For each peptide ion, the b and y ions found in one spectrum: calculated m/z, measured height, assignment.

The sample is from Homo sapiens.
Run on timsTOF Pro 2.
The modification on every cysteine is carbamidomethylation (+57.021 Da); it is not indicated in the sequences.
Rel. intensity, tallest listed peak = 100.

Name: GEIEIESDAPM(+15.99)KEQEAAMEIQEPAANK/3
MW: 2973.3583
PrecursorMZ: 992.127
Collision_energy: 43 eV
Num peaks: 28
315.166 41 y6(2+)
403.230 46 y4
429.198 37 b4
500.283 63 y5
542.282 59 b5
629.325 100 y6
671.325 77 b6
723.327 84 b13(2+)
757.384 48 y7
787.356 37 b14(2+)
829.888 35 y15(2+)
851.877 53 b15(2+)
870.468 46 y8
887.396 59 b16(2+)
893.936 38 y16(2+)
922.915 46 b17(2+)
944.421 44 b9
999.511 31 y9
1015.980 46 y18(2+)
1051.498 35 y19(2+)
1052.956 50 b19(2+)
1109.498 39 b20(2+)
1130.551 47 y10
1152.528 50 y21(2+)
1201.588 21 y11
1217.049 48 y22(2+)
1238.049 63 b22(2+)
1272.625 30 y12

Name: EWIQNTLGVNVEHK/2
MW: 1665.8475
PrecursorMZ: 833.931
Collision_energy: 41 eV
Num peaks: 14
284.172 57 y2
316.129 66 b2
413.214 38 y3
429.213 67 b3
557.272 32 b4
626.326 24 y5
671.315 40 b5
772.362 45 b6
782.416 100 y7
895.500 77 y8
996.547 43 y9
1110.590 51 y10
1238.649 34 y11
1351.733 39 y12

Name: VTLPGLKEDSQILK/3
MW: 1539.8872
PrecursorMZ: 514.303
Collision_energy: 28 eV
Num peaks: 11
411.260 11 b4
480.772 84 y8(2+)
565.824 88 y10(2+)
614.351 100 y11(2+)
670.893 59 y12(2+)
721.417 60 y13(2+)
832.441 62 y7
960.536 40 y8
1073.620 43 y9
1130.642 36 y10
1227.694 41 y11